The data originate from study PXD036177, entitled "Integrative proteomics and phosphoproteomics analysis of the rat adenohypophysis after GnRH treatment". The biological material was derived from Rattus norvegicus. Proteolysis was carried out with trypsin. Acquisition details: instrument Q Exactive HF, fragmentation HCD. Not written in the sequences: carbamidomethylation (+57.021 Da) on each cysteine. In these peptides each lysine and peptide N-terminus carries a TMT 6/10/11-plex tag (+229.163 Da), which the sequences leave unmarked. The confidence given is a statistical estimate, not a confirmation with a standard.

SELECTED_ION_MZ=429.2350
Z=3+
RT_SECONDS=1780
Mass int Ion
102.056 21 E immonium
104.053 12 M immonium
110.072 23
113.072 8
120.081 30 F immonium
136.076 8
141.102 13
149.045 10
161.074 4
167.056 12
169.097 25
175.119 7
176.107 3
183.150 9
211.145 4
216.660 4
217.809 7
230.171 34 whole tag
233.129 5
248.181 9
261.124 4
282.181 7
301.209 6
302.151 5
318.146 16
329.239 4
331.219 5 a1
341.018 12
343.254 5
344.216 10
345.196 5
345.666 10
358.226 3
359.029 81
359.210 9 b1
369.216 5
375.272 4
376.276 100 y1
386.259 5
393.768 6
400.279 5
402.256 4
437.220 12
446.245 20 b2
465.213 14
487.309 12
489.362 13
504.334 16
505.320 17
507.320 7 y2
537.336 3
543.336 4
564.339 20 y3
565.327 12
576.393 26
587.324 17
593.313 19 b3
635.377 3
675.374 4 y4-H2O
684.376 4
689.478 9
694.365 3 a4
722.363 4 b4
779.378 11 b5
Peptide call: ESFEGMK (firm, 99%)
Modified residues: only the fixed ones | Molecular formula: C51[13C]8H94N10[15N]2O17S | Precursor error: +3.3 ppm | Source protein: Transmembrane protein 87A (Predicted) (Tmem87a, A6HPI7) | Protein positions: 522-528 | Neutral mass: 1284.683 Da | Order taken from the database: none